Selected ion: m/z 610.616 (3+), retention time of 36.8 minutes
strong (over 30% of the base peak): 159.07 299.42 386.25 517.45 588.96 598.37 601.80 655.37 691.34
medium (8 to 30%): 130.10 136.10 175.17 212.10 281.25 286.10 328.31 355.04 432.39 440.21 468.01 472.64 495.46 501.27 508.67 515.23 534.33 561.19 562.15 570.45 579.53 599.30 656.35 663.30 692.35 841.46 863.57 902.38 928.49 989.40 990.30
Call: GRANYEPNSWGPDGGPR
Conf.: near certain, 99%
Mods: none | Bonds covered: 8 of 16 | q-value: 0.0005 | Order not fixed by the main ion series: G1-E6, P7-N8, G14-P16
Ion assignments: 655.37 y7 | 691.34 b6 | 598.37 y6 | 386.25 y4 | 159.07 imm. W | 656.35 y7 isotope | 841.46 y8 | 599.30 y6 isotope | 501.27 y5 | 495.46 b9^2+ | 928.49 y9 | 692.35 b6 isotope | 136.10 imm. Y | 579.53 b10-H2O^2+ | 534.33 a5 | 902.38 b8 | 989.40 b9 | 570.45 y11^2+ | 328.31 y7^2+ | 175.17 y1

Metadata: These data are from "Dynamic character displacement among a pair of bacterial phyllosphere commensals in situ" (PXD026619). Species in the dataset: Rhizobium sp. Leaf68 and Sphingomonas sp. Leaf257. The peptides result from digestion with trypsin. Which instrument and fragmentation? Orbitrap Fusion and HCD. Fragment tolerance: 0.5 m/z.